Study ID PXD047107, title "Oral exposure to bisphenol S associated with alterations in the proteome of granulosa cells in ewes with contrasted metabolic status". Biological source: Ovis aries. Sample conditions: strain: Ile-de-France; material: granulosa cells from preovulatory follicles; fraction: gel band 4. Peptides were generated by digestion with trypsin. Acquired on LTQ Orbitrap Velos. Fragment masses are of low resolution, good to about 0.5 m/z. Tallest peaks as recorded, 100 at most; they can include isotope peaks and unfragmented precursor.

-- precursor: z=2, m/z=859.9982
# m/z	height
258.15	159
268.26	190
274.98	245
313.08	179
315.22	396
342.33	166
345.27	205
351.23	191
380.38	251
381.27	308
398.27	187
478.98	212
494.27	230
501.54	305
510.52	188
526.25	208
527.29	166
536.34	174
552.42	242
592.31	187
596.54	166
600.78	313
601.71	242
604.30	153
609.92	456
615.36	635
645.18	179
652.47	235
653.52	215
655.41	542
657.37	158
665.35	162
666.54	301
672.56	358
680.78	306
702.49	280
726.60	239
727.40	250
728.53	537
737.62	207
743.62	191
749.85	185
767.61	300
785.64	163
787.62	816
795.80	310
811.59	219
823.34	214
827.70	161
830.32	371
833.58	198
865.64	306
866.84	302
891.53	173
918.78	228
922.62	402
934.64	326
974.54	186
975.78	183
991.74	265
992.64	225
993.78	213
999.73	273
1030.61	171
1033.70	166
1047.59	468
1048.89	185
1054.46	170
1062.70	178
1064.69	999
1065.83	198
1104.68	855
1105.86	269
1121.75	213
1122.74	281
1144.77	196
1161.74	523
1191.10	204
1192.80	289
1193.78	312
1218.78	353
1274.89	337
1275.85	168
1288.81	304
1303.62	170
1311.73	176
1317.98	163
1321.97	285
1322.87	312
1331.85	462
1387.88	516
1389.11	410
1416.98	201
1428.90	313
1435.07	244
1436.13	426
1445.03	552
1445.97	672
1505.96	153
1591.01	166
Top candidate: K[Carbamidomethyl]VIEQAQHINLLQK
Confidence in the match: possible
Alternative assignments: [Carbamidomethyl]-KVIEQAQHINLLQK (unlikely)
The peaks do not settle the modification site.
Measured neutral mass: 1717.982 Da
Ions assigned for the first candidate: b2-NH3 268.26 | b3-H2O 380.38 | b3-NH3 381.27 | b3 398.27 | y4 501.54 | b10²⁺ 609.92 | y5 615.36 | b5 655.41 | b11²⁺ 666.54 | b6 726.60 | y6 728.53 | y13²⁺ 767.61 | y7 865.64 | b8-NH3 974.54 | b8 991.74 | y9 1064.69 | y9 M+1 1065.83 | b9 1104.68 | b9 M+1 1105.86 | y10 1192.80 | b10 1218.78 | b11 1331.85 | b12 1445.03